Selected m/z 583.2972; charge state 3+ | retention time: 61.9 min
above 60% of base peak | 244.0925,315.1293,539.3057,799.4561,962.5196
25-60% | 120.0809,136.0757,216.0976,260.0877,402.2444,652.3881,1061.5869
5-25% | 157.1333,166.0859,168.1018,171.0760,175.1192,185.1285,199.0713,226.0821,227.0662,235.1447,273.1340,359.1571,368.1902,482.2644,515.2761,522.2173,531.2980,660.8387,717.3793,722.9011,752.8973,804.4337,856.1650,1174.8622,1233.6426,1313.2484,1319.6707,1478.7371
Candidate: NEALSGDVYFIHGGLR
P(correct): 0.99
Modifications: none; Monoisotopic mass: 1746.8689 Da; Error: +0.5 ppm; Protein: Ketoreductase domain-containing protein (THSYN_19515, A0A2K8UBJ6); Precursor neutral mass: 1746.870 Da; Stretches of unproven order: N1-E2, G6-D7, G13-L15
Identified fragments: 175.1192 y1+; 402.2444 y4+; 539.3057 y5+; 652.3881 y6+; 799.4561 y7+; 962.5196 y8+; 1061.5869 y9+; 531.2980 y9++; 1233.6426 y11+; 660.8387 y12++; 717.3793 y13++; 752.8973 y14++; 244.0925 b2+; 315.1293 b3+; 226.0821 b2-H2O+; 227.0662 b2-NH3+; 216.0976 a2+; 157.1333 int(AL-CO); 185.1285 int(AL); 260.0877 int(SGD); 359.1571 int(SGDV); 120.0809 immonium F; 136.0757 immonium Y

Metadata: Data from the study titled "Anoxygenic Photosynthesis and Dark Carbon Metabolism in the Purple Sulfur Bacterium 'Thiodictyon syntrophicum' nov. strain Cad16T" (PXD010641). Organism of origin: Candidatus Thiodictyon syntrophicum str. Cad16. The digesting enzyme was trypsin. Instrument: Q Exactive (fragmentation by HCD).